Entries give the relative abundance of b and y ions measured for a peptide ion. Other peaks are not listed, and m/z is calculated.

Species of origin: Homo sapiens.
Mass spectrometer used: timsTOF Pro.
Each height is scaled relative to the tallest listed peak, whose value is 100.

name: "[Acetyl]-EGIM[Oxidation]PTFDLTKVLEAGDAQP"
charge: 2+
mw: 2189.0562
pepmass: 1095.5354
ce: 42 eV
masses: [244.1292, 315.1663, 487.2147, 558.2518, 687.2944, 800.3785, 899.4469, 1390.6923]
heights: [100, 33, 67, 47, 32, 38, 45, 20]
ann: ["y2", "y3", "y5", "y6", "y7", "y8", "y9", "b12"]

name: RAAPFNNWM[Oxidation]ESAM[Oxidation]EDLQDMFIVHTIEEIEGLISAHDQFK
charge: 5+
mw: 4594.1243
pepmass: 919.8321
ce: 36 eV
masses: [299.1826, 479.2381, 543.3038, 552.7558, 617.2771, 622.8171, 657.3467, 660.7932, 674.3256, 696.3117, 745.3628, 769.8294, 771.3896, 834.3507, 891.8641, 957.4689, 983.9971, 1104.5044, 1115.5844, 1407.2125, 1615.7963]
heights: [60, 85, 11, 36, 47, 55, 100, 62, 43, 52, 29, 57, 38, 67, 45, 22, 39, 33, 25, 25, 22]
ann: ["b3", "b8++", "b5", "b9++", "b10++", "y11++", "b6", "b11++", "y5", "b12++", "y6", "b13++", "b7", "b14++", "b15++", "b8", "y17++", "b9", "y10", "y24++", "y14"]

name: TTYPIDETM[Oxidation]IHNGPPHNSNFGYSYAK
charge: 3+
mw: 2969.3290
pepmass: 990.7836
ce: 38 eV
masses: [381.2133, 463.2187, 468.2453, 576.3028, 691.3297, 769.8548, 826.8762, 842.3878, 951.9478, 1036.4734, 1075.9893, 1198.0240, 1303.0924, 1384.6281]
heights: [86, 40, 55, 32, 48, 45, 41, 52, 100, 37, 66, 51, 92, 36]
ann: ["y3", "b4", "y4", "b5", "b6", "y14++", "y15++", "b15++", "y17++", "y9", "y19++", "y21++", "y23++", "y12"]

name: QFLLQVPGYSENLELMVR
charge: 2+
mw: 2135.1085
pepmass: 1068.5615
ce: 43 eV
masses: [389.2183, 502.3024, 630.3610, 729.4294, 1407.6937]
heights: [85, 63, 100, 90, 13]
ann: ["b3", "b4", "b5", "b6", "y12"]

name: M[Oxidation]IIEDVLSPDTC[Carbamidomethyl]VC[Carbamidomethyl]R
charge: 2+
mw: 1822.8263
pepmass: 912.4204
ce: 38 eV
masses: [261.1267, 335.1496, 374.2108, 503.2534, 618.2803, 695.2963, 717.3488, 830.4328, 907.3760, 917.4648, 994.4081, 1014.5176, 1107.4922, 1206.5605, 1321.5875]
heights: [75, 91, 79, 43, 73, 29, 65, 46, 66, 52, 100, 10, 58, 6, 28]
ann: ["b2", "y2", "b3", "b4", "b5", "y5", "b6", "b7", "y7", "b8", "y8", "b9", "y9", "y10", "y11"]

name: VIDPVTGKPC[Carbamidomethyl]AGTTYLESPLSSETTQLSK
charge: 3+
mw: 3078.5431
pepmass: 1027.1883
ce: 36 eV
masses: [234.1448, 328.1867, 347.2289, 475.2875, 524.3079, 576.3351, 595.8168, 598.3106, 625.3555, 639.3328, 677.3828, 682.3770, 699.3583, 703.8541, 760.3961, 780.8900, 806.4254, 810.4720, 837.4320, 841.9278, 893.4575, 901.9533, 945.4693, 980.4895, 1050.5377, 1067.5554, 1093.5735, 1094.0537, 1190.6263, 1252.6149, 1277.6583, 1278.6285, 1376.6891, 1406.7009]
heights: [49, 77, 53, 64, 27, 25, 61, 48, 35, 100, 56, 57, 61, 24, 39, 85, 66, 87, 66, 56, 33, 44, 21, 35, 64, 37, 21, 44, 58, 43, 42, 33, 34, 41]
ann: ["y2", "b3", "y3", "y4", "b5", "y5", "y11++", "b12++", "b6", "y12++", "y6", "b7", "b14++", "y13++", "y14++", "b15++", "y7", "b8", "b16++", "y15++", "y8", "b17++", "b18++", "y9", "b20++", "b10", "y10", "b21++", "y11", "b24++", "y12", "y24++", "y26++", "y13"]